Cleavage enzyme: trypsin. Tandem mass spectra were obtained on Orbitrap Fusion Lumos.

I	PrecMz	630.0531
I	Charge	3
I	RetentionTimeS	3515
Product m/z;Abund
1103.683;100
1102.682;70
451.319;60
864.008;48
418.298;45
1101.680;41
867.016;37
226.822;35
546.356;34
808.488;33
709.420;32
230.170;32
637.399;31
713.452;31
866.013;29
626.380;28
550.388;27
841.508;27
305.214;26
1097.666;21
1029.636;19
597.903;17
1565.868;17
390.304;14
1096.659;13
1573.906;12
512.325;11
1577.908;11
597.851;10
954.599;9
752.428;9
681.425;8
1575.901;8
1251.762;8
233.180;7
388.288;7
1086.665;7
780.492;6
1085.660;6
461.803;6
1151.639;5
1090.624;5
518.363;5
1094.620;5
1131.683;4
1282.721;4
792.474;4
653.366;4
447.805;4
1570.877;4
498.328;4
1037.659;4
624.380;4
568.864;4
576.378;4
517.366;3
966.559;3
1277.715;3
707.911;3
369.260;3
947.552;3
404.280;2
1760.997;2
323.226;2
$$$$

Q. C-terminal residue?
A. K, that is, lysine.

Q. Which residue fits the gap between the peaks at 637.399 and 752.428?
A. The residue mass of aspartate (D) is 115.027, which matches the gap of 115.029.

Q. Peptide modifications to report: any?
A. Yes, record a TMTpro tag on the N-terminus, a TMTpro tag on K1 and a TMTpro tag on K8.

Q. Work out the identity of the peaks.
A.
ion	m/z
tag ion	305.21
b1 2+	369.26
y1	451.32
b3 2+	461.80
b4 2+	512.33
b5 2+	568.86
precursor-NH3 3+	624.38
b6 2+	626.38
y2	637.40
y3	752.43
y5	966.56
y6	1094.62
y7	1151.64
b6	1251.76

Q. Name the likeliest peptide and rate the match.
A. (+304.21)-K(+304.21)GQTLDWK(+304.21)
Confidence in the match: 99%

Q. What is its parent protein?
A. Glycoprotein endopeptidase (Bd3788, Q6MGY1), residues 202 to 209.

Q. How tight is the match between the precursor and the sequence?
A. The error is -1.3 ppm relative to the theoretical m/z of 630.0539.

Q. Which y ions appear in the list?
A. y1, y2, y3, y5, y6 and y7.